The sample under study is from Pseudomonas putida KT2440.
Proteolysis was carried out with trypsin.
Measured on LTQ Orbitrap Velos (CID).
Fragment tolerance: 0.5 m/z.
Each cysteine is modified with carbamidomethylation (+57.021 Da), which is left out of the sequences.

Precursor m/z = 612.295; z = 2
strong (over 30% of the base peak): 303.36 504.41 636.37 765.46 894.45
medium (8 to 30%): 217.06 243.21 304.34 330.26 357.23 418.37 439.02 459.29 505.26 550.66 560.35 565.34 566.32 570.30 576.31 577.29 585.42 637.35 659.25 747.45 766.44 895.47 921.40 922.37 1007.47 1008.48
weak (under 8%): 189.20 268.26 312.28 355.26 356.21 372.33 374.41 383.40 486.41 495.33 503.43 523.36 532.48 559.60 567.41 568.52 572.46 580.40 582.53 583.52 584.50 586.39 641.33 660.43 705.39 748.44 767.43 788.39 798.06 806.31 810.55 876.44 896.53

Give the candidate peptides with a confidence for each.
1) SELEEAFDKR - 0.99

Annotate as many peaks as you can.
189.20,a2
217.06,b2
303.36,y2
312.28,b3-H2O
330.26,b3
383.40,y6++
418.37,y3
459.29,b4
504.41,y8++
565.34,y4
566.32,y4 isotope
570.30,b5-H2O
636.37,y5
637.35,y5 isotope
641.33,b6-H2O
659.25,b6
660.43,b6 isotope
747.45,y6-H2O
765.46,y6
766.44,y6 isotope
788.39,b7-H2O
806.31,b7
876.44,y7-H2O
894.45,y7
895.47,y7 isotope
921.40,b8
922.37,b8 isotope
1007.47,y8
1008.48,y8 isotope

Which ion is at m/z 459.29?
That's b4 at m/z 459.29, in other words the first 4 residues (SELE), charge 1+.

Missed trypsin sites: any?
1, on the C-terminal side of K9.